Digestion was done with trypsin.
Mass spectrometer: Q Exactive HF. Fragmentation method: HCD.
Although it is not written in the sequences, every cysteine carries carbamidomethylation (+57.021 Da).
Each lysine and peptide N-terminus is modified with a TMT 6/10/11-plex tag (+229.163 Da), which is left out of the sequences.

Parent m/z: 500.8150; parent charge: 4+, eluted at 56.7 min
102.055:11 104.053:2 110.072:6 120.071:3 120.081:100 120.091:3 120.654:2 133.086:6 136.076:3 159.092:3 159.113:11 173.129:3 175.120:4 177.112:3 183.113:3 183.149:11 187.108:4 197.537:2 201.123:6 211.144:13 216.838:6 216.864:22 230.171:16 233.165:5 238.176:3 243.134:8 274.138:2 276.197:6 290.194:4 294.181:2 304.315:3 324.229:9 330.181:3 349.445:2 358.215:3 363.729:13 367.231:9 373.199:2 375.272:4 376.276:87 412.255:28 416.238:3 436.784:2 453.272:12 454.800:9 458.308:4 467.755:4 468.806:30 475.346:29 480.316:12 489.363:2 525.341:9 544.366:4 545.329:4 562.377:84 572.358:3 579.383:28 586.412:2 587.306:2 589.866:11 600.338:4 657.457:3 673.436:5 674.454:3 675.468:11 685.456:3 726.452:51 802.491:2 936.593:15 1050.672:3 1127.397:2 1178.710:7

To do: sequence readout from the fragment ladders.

Precursor m/z 500.8150 at 4+ works out to 1999.231 Da neutral mass.

In the y series, reading runs from the C-terminus and begins at water plus a proton (19.018):
y1 376.276: +357.258 = K(+229.16)
y2 475.346: +99.070 = V
y3 562.377: +87.031 = S
y4 675.468: +113.091 = L/I
What is left from the last y ion to MH+: 1324.77 = an unassigned stretch

b series read N-terminus first; origin at a proton (1.007):
b1 367.231: +366.224 = H with the terminal +229.16
b2 480.316: +113.085 = L/I
b3 579.383: +99.067 = V
b4 726.452: +147.069 = F
b6 936.593: +210.141 = a gap consistent with L/I + P
b8 1178.710: +242.117 = a gap consistent with E + L/I, or N + Q

Given the precursor mass, the b ion at 1178.710 and the y ion at 675.468 break bonds that are 147.07 apart: F

Together the steps give HLVF[210.141][242.117]FLSVK, with each open stretch written as its mass. L stands for leucine or isoleucine, which have the same mass.

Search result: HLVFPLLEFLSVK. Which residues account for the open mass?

PL accounts for the 210.141 gap (calc. 210.137).
LE accounts for the 242.117 gap (calc. 242.127).
Peptide mass: 1999.228 Da (calculated).

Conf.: very strong, 99%
Fragment annotation: imm. E (102.055) | imm. H (110.072) | imm. F (120.081) | int. SV-CO (159.113) | int. LS-CO (173.129) | int. LS-H2O (183.113) | int. PL-CO (183.149) | int. SV (187.108) | int. LS (201.123) | int. PL (211.144) | intact tag (230.171) | y2++ (238.176) | int. LE (243.134) | b3++ (290.194) | int. PLL (324.229) | int. FPL (358.215) | b4++ (363.729) | b1+ (367.231) | y1+ (376.276) | b5++ (412.255) | int. PLLE (453.272) | b6++ (468.806) | y2+ (475.346) | b2+ (480.316) | b7++ (525.341) | y3-H2O+ (544.366) | y3+ (562.377) | b3+ (579.383) | b8++ (589.866) | int. PLLEF (600.338) | y4-H2O+ (657.457) | y4+ (675.468) | b4+ (726.452) | b6+ (936.593) | b8+ (1178.710)